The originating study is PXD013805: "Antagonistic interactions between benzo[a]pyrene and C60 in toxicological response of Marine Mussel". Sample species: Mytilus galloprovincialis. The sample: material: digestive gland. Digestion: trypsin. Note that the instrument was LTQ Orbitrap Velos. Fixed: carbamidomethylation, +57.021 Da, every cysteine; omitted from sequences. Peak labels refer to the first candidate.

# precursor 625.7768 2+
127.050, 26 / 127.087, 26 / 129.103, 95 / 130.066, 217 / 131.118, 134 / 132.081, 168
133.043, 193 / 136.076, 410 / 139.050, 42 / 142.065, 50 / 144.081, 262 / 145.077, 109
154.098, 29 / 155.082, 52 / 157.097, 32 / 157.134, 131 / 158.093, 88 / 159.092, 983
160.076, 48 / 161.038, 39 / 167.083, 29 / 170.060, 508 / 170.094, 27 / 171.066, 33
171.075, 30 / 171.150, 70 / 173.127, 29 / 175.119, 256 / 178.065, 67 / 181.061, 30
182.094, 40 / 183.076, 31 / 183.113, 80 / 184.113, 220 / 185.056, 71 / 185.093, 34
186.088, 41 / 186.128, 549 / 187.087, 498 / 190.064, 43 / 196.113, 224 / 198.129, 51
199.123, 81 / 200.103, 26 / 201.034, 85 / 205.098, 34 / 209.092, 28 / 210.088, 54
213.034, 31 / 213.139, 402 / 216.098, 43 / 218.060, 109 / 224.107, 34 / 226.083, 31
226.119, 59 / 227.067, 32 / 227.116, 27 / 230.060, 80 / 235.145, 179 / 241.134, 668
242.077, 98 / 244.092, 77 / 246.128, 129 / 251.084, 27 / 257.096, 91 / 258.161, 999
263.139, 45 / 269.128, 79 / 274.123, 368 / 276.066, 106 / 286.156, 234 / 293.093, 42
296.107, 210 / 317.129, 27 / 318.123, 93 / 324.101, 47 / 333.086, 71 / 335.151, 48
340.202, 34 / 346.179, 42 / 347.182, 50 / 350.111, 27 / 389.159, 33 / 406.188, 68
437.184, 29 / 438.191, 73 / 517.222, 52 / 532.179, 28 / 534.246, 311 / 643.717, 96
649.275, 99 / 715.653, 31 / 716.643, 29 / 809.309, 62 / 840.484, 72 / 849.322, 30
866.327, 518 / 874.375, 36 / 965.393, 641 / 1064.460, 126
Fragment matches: 175.119: y1 | 335.151: y2 | 406.188: y3 | 534.246: y4 | 649.275: y5 | 809.309: y6 | 866.327: y7 | 965.393: y8 | 1064.460: y9 | 286.156: b2 | 158.093: y1-NH3 | 318.123: y2-NH3 | 389.159: y3-NH3 | 517.222: y4-NH3 | 258.161: a2 | 317.129: internal VGC | 333.086: internal GCD | 133.043: immonium C(cam) | 159.092: immonium W
Putative IDs: {"WVVGCDQACR": "firm, 99%"}
PTMs: only the fixed ones
Elemental formula: C51H79N17O16S2
Calculated monoisotopic mass: 1249.5332 Da
Precursor error: +4.7 ppm
Cleavages seen: 9 of 9
Species: Mytilus galloprovincialis
Precursor neutral mass: 1249.539 Da